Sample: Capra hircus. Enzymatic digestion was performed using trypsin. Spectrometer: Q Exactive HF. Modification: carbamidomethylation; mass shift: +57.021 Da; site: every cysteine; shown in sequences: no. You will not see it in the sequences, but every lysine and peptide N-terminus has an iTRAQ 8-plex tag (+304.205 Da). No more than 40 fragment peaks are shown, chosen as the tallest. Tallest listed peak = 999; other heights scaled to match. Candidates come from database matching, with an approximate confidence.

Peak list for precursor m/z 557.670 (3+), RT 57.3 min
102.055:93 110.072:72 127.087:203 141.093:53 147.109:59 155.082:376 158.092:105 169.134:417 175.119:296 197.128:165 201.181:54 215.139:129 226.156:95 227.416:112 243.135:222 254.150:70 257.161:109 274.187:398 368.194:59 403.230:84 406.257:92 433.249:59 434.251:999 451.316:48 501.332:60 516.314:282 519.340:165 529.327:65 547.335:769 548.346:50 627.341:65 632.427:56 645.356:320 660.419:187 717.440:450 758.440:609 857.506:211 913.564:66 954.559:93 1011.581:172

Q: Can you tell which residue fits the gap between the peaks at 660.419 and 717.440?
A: The gap comes to 57.021. The residue that fits is glycine (G), residue mass 57.021.

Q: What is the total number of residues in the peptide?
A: It contains 12 residues.

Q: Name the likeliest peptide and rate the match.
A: ELLGPVLELEVR (99%)

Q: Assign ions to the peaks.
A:
175.119 y1
274.187 y2
403.230 y3
516.314 y4
645.356 y5
758.440 y6
857.506 y7
954.559 y8
1011.581 y9
434.251 b1
547.335 b2
660.419 b3
717.440 b4
913.564 b6
158.092 y1-NH3
257.161 y2-NH3
627.341 y5-H2O
529.327 b2-H2O
406.257 a1
519.340 a2
632.427 a3
127.087 int GP-CO
155.082 int GP
169.134 int PV-CO
197.128 int PV
215.139 int LE-CO
243.135 int LE
254.150 int GPV
102.055 Imm-E

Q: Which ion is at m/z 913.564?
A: The peak at m/z 913.564 belongs to b6, i.e. the first 6 residues (ELLGPV), charge 1+.

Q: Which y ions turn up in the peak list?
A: y1, y2, y3, y4, y5, y6, y7, y8 and y9.